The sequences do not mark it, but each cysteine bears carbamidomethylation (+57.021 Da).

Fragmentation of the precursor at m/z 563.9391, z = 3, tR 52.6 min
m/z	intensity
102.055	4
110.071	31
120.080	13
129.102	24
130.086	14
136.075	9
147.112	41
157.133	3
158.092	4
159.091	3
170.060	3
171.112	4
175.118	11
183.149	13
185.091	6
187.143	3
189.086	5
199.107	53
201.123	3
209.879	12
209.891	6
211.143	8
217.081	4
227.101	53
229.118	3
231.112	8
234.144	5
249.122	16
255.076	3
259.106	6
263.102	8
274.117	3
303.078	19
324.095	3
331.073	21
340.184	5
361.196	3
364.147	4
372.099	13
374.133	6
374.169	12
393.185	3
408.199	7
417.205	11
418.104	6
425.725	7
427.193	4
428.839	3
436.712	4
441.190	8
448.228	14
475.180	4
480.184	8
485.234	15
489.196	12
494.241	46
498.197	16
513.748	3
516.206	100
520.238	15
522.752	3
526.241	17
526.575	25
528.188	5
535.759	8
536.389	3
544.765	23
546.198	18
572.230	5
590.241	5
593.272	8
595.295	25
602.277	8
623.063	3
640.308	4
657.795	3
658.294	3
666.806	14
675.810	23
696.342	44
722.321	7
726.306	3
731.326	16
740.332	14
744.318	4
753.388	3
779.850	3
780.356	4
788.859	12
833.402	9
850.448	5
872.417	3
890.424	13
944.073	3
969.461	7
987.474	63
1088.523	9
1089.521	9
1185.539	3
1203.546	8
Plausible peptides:
* IPEFDTPGHTFSWR 99%
Matched intensity: 62%; Observed mass: 1688.795 Da
Annotated peaks: Imm-E 102.06; Imm-H 110.07; Imm-F 120.08; y1-NH3 158.09; Imm-W 159.09; int(TP-CO) 171.11; y1 175.12; a2 183.15; int(DT-CO) 189.09; int(TP) 199.11; b2 211.14; int(DT) 217.08; int(PE) 227.10; int(TF-H2O) 231.11; int(TF) 249.12; int(FD) 263.10; int(SW) 274.12; b3 340.18; y2 361.20; int(FDT) 364.15; int(PEF) 374.17; int(TPGH) 393.19; y6-H2O^2 408.20; y6^2 417.21; y7-H2O^2 436.71; y3 448.23; y8-H2O^2 485.23; int(PEFD) 489.20; y8^2 494.24; y13^3 526.24; y13^3 13C 526.58; y9-H2O^2 535.76; y9^2 544.77; int(PEFDT) 590.24; y10-H2O^2 593.27; y4 595.30; b5 602.28; y11-H2O^2 666.81; y11^2 675.81; y5 696.34; y12-H2O^2 731.33; y12^2 740.33; y13-H2O^2 779.85; y13-H2O^2 13C 780.36; y13^2 788.86; y6 833.40; y7-H2O 872.42; y7 890.42; y8-H2O 969.46; y8 987.47; y9 1088.52; y9 13C 1089.52; y10-H2O 1185.54; y10 1203.55

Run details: Sample from Actinia fragacea. The sample: extract: SDT buffer protein extract, trypsin digest. The sample was digested using trypsin. MS/MS acquired on Q Exactive HF.